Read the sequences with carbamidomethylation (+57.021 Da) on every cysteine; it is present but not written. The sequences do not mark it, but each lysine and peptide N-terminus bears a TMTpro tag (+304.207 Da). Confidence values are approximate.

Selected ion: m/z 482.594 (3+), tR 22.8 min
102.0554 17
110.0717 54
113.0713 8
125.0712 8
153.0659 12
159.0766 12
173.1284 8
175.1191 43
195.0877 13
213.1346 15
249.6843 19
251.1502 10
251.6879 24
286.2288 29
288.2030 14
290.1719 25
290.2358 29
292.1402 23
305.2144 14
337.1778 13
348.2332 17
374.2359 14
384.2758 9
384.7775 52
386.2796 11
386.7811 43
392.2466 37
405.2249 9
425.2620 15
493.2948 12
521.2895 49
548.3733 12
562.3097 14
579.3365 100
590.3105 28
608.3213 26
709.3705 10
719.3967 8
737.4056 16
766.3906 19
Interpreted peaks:
y5: 579.3365
immonium H: 110.0717
b2: 521.2895
y1: 175.1191
b1: 392.2466
b3-H2O: 590.3105
b3: 608.3213
y5(2+): 290.1719
PGH internal: 292.1402
b5: 766.3906
immonium E: 102.0554
y7: 737.4056
y3(2+): 213.1346
y3: 425.2620
y5-NH3: 562.3097
tag ion: 305.2144
y2: 288.2030
GH internal: 195.0877
TG internal: 159.0766
a2: 493.2948
b4: 709.3705
HL internal: 251.1502
PGHL internal: 405.2249
y7-H2O: 719.3967
Best candidate: SESTGTPGHLR
Assignment confidence: high, 99%
Elemental formula: C54[13C]7H101N17[15N]2O21
Calculated monoisotopic mass: 1444.7595 Da
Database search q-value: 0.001
Order not fixed by the main ion series: P7-G8

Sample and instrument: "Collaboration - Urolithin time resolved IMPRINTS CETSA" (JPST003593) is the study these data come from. This sample is of Homo sapiens origin. Sample conditions: strain: HEK293; material: cells; fraction: 2. Proteolytic enzyme: trypsin. Fragment spectra were generated by HCD and measured on Q Exactive.